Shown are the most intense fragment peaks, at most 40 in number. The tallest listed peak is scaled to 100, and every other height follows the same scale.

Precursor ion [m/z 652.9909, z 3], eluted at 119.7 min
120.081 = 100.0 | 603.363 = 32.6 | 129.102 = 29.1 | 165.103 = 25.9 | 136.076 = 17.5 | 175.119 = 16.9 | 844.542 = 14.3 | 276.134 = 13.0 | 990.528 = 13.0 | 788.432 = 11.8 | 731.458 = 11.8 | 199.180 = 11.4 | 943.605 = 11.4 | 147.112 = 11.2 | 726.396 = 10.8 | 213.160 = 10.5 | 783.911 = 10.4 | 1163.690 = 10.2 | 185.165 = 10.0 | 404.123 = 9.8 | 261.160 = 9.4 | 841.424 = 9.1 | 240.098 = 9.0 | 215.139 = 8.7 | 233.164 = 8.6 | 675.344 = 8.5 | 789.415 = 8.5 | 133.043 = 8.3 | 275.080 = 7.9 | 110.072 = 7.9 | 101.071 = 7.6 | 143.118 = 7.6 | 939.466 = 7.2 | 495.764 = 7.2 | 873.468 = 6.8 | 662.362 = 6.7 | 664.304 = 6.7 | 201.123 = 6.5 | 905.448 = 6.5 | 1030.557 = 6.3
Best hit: FQDN[Deamidated]GAC[Carbamidomethyl]GYVLKPAFLR [very high, 99%]
Formula: C89H133N23O25S
Theoretical neutral mass: 1955.9564 Da
Mass error: -2.8 ppm
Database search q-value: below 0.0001
From protein: 1-phosphatidylinositol 4,5-bisphosphate phosphodiesterase delta-1 (PLCD1, P51178)
Position in protein: 593-609
Stretches of unproven order: G5-A6, G8-Y9, P13-L16
Ions assigned:
Imm-Q: 101.071
Imm-F: 120.081
Imm-C(cam): 133.043
Imm-Y: 136.076
y1: 175.119
int(VL-CO): 185.165
int(VL): 213.160
int(FL-CO): 233.164
int(FL): 261.160
b2: 276.134
int(N[Deamidated]GAC[Carbamidomethyl]): 404.123
y5: 603.363
y11++: 662.362
y13++: 726.396
y6: 731.458
y14++: 783.911
y15++: 841.424
y7: 844.542
y16++: 905.448
y8: 943.605
y10: 1163.690

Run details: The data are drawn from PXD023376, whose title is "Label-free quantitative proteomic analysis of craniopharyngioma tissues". Source organism: Homo sapiens. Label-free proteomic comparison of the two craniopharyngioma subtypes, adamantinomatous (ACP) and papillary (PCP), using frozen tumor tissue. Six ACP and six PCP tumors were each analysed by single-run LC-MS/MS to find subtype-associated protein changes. The protease here was trypsin. Instrument: Q Exactive Plus (fragmentation by HCD).